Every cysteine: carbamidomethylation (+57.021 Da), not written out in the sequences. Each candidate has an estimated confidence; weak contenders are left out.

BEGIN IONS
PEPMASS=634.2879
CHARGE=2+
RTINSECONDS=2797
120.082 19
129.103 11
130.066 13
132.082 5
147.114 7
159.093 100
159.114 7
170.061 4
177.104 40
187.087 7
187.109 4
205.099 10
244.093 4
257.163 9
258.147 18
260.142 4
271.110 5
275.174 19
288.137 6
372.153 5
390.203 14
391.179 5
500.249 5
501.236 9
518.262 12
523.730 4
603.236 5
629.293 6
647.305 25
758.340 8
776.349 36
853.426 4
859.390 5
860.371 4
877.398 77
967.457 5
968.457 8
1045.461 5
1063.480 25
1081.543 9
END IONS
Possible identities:
- GFWTEEQDQK [0.99]
Modified residues: none; Elemental formula: C56H78N14O20; Calculated monoisotopic mass: 1266.5517 Da; Bond coverage: 8 of 9; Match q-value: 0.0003; Observed mass: 1266.561 Da
Interpreted peaks:
120.082: Imm-F
129.103: y1-H2O
147.114: y1
159.093: Imm-W
177.104: a2
187.087: b2-H2O
205.099: b2
244.093: internal-QD
257.163: y2-H2O
258.147: y2-NH3
260.142: internal-WT-CO
275.174: y2
288.137: internal-WT
372.153: internal-QDQ
390.203: y3
391.179: b3
500.249: y4-H2O
501.236: y4-NH3
518.262: y4
523.730: y8-NH3(2+)
629.293: y5-H2O
647.305: y5
758.340: y6-H2O
776.349: y6
859.390: y7-H2O
860.371: b7-H2O
877.398: y7
1045.461: y8-H2O
1063.480: y8

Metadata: Enzyme used for proteolysis: trypsin. Which instrument and fragmentation? Orbitrap Fusion Lumos and HCD.